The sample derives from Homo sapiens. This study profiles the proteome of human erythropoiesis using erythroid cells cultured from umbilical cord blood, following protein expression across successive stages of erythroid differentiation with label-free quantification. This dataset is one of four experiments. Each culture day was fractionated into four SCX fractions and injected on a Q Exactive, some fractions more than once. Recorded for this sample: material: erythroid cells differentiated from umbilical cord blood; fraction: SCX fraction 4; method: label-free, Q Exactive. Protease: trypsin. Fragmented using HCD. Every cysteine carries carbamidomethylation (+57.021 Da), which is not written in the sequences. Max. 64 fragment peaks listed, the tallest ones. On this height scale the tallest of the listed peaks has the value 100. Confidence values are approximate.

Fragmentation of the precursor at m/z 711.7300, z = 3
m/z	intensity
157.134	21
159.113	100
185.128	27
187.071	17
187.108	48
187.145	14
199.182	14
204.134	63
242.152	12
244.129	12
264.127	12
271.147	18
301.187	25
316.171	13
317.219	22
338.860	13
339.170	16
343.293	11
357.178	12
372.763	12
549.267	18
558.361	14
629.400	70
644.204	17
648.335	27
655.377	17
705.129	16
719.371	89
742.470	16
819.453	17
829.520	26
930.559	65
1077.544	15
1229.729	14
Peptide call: SVENLATATTTLTSLAQLLGK isolated at M+1 (confidence 65%); SVEN[+0.9840]LATATTTLTSLAQLLGK (confidence 25%)
The extra dalton could be deamidation or an isotope peak.
Ions assigned (top candidate): 204.134 -> y2, 317.219 -> y3, 159.113 -> y3²⁺, 558.361 -> y5, 629.400 -> y6, 829.520 -> y8, 930.559 -> y9, 187.108 -> b2, 157.134 -> int. LA-CO, 185.128 -> int. LA, 242.152 -> int. QL, 244.129 -> int. ATA, 357.178 -> int. ENL